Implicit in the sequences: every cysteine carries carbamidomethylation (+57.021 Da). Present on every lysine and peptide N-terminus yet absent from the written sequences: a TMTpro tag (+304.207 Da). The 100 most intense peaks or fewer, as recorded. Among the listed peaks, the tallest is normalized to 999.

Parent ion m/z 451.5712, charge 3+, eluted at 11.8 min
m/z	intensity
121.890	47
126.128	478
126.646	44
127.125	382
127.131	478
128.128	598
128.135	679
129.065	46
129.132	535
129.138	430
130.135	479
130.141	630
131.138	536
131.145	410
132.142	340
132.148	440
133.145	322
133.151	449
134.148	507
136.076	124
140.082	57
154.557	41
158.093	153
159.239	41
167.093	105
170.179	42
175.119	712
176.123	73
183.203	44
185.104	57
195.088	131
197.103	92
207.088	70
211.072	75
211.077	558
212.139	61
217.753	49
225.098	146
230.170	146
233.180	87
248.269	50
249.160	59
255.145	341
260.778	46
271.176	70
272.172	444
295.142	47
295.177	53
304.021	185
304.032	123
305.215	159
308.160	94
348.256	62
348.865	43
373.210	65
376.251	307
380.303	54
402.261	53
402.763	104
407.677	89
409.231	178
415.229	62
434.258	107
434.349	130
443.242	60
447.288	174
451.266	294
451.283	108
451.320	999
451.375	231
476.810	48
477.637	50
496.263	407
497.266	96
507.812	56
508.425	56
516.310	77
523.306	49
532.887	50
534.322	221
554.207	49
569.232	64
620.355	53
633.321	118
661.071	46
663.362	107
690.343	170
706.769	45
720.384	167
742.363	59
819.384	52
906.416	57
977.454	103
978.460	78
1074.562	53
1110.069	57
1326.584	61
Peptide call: AASEGHSHPR [0.99]
Mods: only the fixed ones
Elemental formula: C50[13C]7H90N18[15N]2O18
Mass error: +0.0 ppm
Cleavages seen: 9 of 9
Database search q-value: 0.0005
Residues whose order the peaks leave open: none
Ions assigned:
m/z 126.128: reporter
m/z 127.125: reporter
m/z 127.131: reporter
m/z 128.128: reporter
m/z 128.135: reporter
m/z 129.132: reporter
m/z 129.138: reporter
m/z 130.135: reporter
m/z 130.141: reporter
m/z 131.138: reporter
m/z 131.145: reporter
m/z 132.142: reporter
m/z 132.148: reporter
m/z 133.145: reporter
m/z 133.151: reporter
m/z 134.148: reporter
m/z 158.093: y1-NH3
m/z 167.093: internal GH-CO
m/z 175.119: y1
m/z 176.123: y1 iso1
m/z 195.088: internal GH
m/z 197.103: internal HS-CO
m/z 207.088: internal HS-H2O
m/z 225.098: internal HS
m/z 255.145: y2-NH3
m/z 272.172: y2
m/z 305.215: tag ion
m/z 308.160: y5-H2O^2+
m/z 348.256: a1
m/z 376.251: b1
m/z 409.231: y3
m/z 447.288: b2
m/z 496.263: y4
m/z 497.266: y4 iso1
m/z 516.310: b3-H2O
m/z 534.322: b3
m/z 633.321: y5
m/z 663.362: b4
m/z 690.343: y6
m/z 720.384: b5
m/z 819.384: y7
m/z 906.416: y8
m/z 977.454: y9
m/z 978.460: y9 iso1

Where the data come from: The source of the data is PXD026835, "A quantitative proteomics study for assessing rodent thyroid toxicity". The sample was sourced from Rattus norvegicus. Conditions of this sample: strain: Wistar (RjHan:WI), male; material: liver; fraction: 2. Proteolytic enzyme: trypsin. Setup: Q Exactive HF, HCD.